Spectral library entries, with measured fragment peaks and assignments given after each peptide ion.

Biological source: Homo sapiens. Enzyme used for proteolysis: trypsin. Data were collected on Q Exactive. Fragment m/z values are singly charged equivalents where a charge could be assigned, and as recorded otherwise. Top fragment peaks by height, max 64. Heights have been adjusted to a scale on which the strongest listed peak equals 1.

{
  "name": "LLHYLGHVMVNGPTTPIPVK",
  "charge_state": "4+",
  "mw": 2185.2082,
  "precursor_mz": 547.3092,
  "peaks": [[147.112, 0.15, "y1"], [169.133, 0.11, "int PV-CO"], [181.096, 0.03, "int PT-H2O"], [183.149, 0.12, "int PI-CO"], [197.128, 0.11, "int PV"], [199.107, 0.02, "int PT"], [199.180, 0.11, "a2"], [203.120, 0.06, "int VM-CO"], [211.143, 0.07, "int PI"], [227.174, 0.02, "b2"], [231.115, 0.02, "int VM"], [238.118, 0.02], [246.180, 0.03, "y2"], [251.148, 0.02, "int LH"], [254.148, 0.02], [273.133, 0.02], [282.143, 0.02], [304.649, 0.07], [325.223, 0.05, "y3-H2O"], [335.134, 0.02], [343.233, 1.00, "y3"], [364.233, 0.13, "b3"], [430.561, 0.02], [453.271, 0.02], [456.318, 0.06, "y4"], [469.237, 0.02], [471.234, 0.02, "int HYLG"], [499.930, 0.02], [524.282, 0.03], [526.257, 0.03], [529.954, 0.03], [533.613, 0.03], [534.284, 0.02], [539.290, 0.05], [539.949, 0.02], [553.369, 0.70, "y5"], [560.279, 0.10], [568.329, 0.02], [608.293, 0.06], [654.418, 0.14, "y6"], [697.400, 0.05, "b6"], [701.342, 0.02], [707.362, 0.09], [755.462, 0.09, "y7"], [806.468, 0.12, "a7"], [834.459, 0.43, "b7"], [838.400, 0.05], [933.529, 0.44, "b8"], [934.544, 0.02], [971.470, 0.03], [1064.559, 0.03], [1064.568, 0.25, "b9"], [1108.533, 0.12], [1163.635, 0.17, "b10"], [1277.677, 0.12, "b11"], [1317.677, 0.13, "b12-NH3"], [1334.696, 0.44, "b12"], [1361.668, 0.03], [1438.271, 0.02], [1514.793, 0.05, "b14-H2O"], [1667.874, 0.04], [1833.383, 0.02], [1924.019, 0.08, "b18-NH3"], [2150.199, 0.04]]
}
Estimated probability: 99%

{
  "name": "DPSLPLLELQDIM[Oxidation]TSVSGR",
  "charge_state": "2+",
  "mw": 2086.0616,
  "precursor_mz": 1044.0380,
  "peaks": [[171.964, 0.04], [183.148, 0.07, "int LP-CO"], [185.091, 0.08, "a2"], [211.144, 0.09, "int LP"], [213.086, 0.04, "b2"], [222.089, 0.04], [244.092, 0.04, "int QD"], [278.568, 0.04], [282.107, 0.79, "b3-H2O"], [297.425, 0.04], [298.176, 0.05, "int PSL"], [300.118, 0.49, "b3"], [319.171, 0.19, "y3"], [322.624, 0.06], [324.227, 0.09, "int LPL"], [338.059, 0.05], [377.181, 0.08], [395.191, 0.31, "b4-H2O"], [413.204, 0.05, "b4"], [439.255, 0.06], [441.473, 0.05], [453.270, 0.12, "int PLLE"], [606.323, 0.09, "y6"], [694.416, 0.11, "int PLLELQ"], [736.426, 0.06, "b7"], [753.354, 0.06, "y7"], [844.610, 0.06], [866.439, 0.09, "y8"], [981.465, 0.27, "y9"], [1109.521, 0.35, "y10"], [1158.603, 0.09, "y11-CH4SO"], [1222.600, 0.42, "y11"], [1287.634, 0.09], [1351.647, 0.56, "y12"], [1464.723, 0.10, "y13"], [1465.744, 0.09], [1610.847, 0.41], [1611.874, 0.30], [1651.755, 0.07], [1674.864, 0.73], [1674.879, 1.00, "y15"], [1675.860, 0.91]]
}
Estimated probability: 99%

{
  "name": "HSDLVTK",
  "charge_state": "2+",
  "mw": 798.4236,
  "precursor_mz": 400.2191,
  "peaks": [[141.742, 0.01], [147.112, 0.22, "y1"], [152.416, 0.01], [155.081, 0.01], [158.091, 0.01], [169.061, 0.02], [173.128, 0.02], [175.118, 0.11], [183.124, 0.03], [183.150, 0.01], [185.091, 0.02], [186.087, 0.12], [189.227, 0.01], [195.086, 0.03], [201.123, 0.03], [214.154, 0.02], [218.150, 0.04], [225.098, 0.09, "b2"], [230.150, 0.08, "y2-H2O"], [240.132, 0.02], [244.125, 0.02], [248.160, 0.31, "y2"], [251.143, 0.02], [258.131, 0.02], [269.086, 0.02], [292.103, 0.03], [303.176, 0.02], [316.149, 0.10, "int SDL"], [322.117, 0.02, "b3-H2O"], [340.124, 0.19, "b3"], [347.229, 0.03, "y3"], [384.798, 0.03], [384.954, 0.03], [415.213, 0.02], [425.214, 0.09, "a4"], [435.198, 0.04, "b4-H2O"], [453.208, 0.34, "b4"], [460.313, 0.03, "y4"], [473.239, 0.11], [514.279, 0.03], [515.257, 0.20], [523.275, 0.03], [524.282, 0.13, "a5"], [534.268, 0.04, "b5-H2O"], [552.279, 0.26, "b5"], [575.340, 0.03, "y5"], [583.307, 0.02], [614.331, 0.02], [615.358, 0.03], [635.314, 0.06, "b6-H2O"], [653.329, 0.05, "b6"], [662.372, 0.22, "y6"], [672.360, 0.11], [702.389, 0.11], [781.421, 0.33], [799.434, 1.00, "precursor"]]
}
Estimated probability: 99%

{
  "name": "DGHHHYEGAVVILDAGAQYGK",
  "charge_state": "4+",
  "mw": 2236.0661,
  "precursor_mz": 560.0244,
  "peaks": [[141.825, 0.01], [143.117, 0.01], [156.076, 0.02], [159.075, 0.01], [159.092, 0.01], [170.059, 0.02], [173.091, 0.01], [175.117, 0.02], [193.156, 0.01], [199.180, 0.01], [202.566, 0.02], [204.133, 0.02, "y2"], [218.766, 0.01], [244.092, 0.01, "int DAG"], [246.154, 0.02], [282.116, 0.01, "a3"], [367.197, 0.06, "y3"], [392.771, 0.02], [436.190, 0.02], [467.185, 0.03, "b8^2"], [477.679, 0.02], [587.359, 0.07], [623.316, 0.16, "y6"], [658.319, 0.03, "b12^2"], [694.350, 0.02, "y7"], [703.790, 0.02], [807.447, 0.06], [809.380, 0.17, "y8"], [831.017, 0.02], [923.448, 0.02], [965.245, 0.02], [1004.395, 0.48, "b9"], [1074.471, 0.08], [1103.461, 0.64, "b10"], [1202.528, 0.26, "b11"], [1660.703, 0.07], [1678.707, 1.00]]
}
Estimated probability: 99%

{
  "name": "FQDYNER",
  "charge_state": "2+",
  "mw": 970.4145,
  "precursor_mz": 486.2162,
  "peaks": [[143.081, 0.03], [145.097, 0.05], [147.112, 0.04], [161.091, 0.08], [165.102, 0.27], [167.080, 0.04], [171.075, 0.04], [173.092, 0.05], [175.119, 0.24, "y1"], [189.087, 0.07], [199.070, 0.06], [201.123, 0.03], [230.115, 0.04], [239.149, 0.04], [240.133, 0.04], [244.130, 0.03], [247.075, 0.03], [259.105, 0.04, "b2-NH3"], [264.134, 0.13], [276.132, 0.05, "b2"], [300.117, 0.05], [303.177, 0.03], [304.161, 0.04, "y2"], [341.218, 0.12], [403.673, 0.05, "y6-H2O^2"], [418.207, 0.04, "y3"], [438.269, 0.21], [535.322, 0.20], [555.234, 0.16], [581.264, 0.31, "y4"], [587.318, 0.07], [596.798, 0.04], [632.380, 0.14], [696.292, 1.00, "y5"], [696.394, 0.05], [701.393, 0.30], [713.421, 0.18], [757.427, 0.05], [783.336, 0.26], [784.350, 0.15], [799.371, 0.04], [807.327, 0.41, "y6-NH3"], [824.356, 0.33, "y6"], [870.383, 0.07], [892.484, 0.32], [1209.607, 0.78], [1306.606, 0.24], [1324.632, 0.51]]
}
Estimated probability: 99%